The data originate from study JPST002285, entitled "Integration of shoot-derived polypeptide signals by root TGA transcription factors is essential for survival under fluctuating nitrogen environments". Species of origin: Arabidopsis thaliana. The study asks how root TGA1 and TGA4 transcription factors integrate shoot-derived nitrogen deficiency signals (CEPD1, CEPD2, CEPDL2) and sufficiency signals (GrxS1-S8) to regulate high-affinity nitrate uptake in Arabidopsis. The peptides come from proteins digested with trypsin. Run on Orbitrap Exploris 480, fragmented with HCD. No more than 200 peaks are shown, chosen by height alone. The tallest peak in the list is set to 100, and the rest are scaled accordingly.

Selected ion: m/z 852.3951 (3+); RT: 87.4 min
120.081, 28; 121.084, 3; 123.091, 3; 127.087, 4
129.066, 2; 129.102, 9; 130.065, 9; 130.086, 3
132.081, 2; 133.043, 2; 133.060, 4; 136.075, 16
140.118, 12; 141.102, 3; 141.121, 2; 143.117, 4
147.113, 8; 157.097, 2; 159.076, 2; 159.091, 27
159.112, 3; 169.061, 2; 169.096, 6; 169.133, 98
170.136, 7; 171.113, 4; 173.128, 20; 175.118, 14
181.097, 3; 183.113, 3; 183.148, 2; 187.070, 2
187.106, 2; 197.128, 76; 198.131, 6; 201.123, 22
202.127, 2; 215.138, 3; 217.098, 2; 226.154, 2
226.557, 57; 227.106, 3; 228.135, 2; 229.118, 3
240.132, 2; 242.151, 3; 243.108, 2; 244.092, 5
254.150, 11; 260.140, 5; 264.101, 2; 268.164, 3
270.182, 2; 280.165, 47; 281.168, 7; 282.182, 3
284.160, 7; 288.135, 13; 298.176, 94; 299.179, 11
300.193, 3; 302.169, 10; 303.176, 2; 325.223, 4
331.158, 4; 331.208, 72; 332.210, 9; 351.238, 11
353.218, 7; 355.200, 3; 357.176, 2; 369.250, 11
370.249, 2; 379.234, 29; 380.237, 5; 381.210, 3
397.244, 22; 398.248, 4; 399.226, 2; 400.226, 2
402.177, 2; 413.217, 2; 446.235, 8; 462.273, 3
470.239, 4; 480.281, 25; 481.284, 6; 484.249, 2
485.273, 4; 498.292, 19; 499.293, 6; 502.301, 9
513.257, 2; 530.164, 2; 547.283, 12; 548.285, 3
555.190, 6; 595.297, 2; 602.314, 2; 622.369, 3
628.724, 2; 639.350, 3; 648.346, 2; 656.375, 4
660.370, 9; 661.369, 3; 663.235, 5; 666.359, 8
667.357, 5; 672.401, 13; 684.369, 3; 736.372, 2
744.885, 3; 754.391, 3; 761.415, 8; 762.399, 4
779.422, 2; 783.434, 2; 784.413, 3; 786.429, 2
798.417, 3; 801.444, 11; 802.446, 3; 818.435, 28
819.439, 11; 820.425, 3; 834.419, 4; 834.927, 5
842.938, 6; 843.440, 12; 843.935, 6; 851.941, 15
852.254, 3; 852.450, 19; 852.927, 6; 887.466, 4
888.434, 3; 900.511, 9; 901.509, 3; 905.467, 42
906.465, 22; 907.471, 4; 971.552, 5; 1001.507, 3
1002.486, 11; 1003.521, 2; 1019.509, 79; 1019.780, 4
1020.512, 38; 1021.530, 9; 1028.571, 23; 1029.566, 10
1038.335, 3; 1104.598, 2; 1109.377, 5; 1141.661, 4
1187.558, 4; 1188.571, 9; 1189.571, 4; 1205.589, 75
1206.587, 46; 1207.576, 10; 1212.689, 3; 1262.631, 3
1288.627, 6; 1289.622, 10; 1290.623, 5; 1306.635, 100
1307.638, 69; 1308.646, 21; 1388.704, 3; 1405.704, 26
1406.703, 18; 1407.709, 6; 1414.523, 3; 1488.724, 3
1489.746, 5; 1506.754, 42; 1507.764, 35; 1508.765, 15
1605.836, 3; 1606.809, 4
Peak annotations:
- 147.113: y1
- 502.301: y4
- 672.401: y6
- 801.444: y7
- 900.511: y8
- 971.552: y9
- 1028.571: y10
- 1141.661: y11
- 1212.689: y12
- 244.092: b2
- 1038.335: b9
- 1109.377: b10
- 1414.523: b13
- 129.102: y1-H2O
- 130.086: y1-NH3
- 485.273: y4-NH3
- 783.434: y7-H2O
- 784.413: y7-NH3
- 843.440: y16-H2O++
- 530.164: b5-H2O
- 120.081: F immonium
- 133.043: C(cam) immonium
- 159.091: W immonium
- 121.084: F immonium iso1
- 802.446: y7 iso1
- 843.935: y16-H2O++ iso1
- 901.509: y8 iso1
- 1029.566: y10 iso1
Proposed peptide: DQGSC(+57.02)GSC(+57.02)WAFSAIGAVEGINQIK (confidence 90%)
Chemical formula: C108H167N31O37S2
Calculated monoisotopic mass: 2554.1581 Da
Precursor mass error: +2.1 ppm
Bonds covered: 12 of 23
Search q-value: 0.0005
Measured neutral mass: 2554.163 Da
Stretches of unproven order: D1-Q2, G3-W9, F11-S12, G19-I20, N21-I23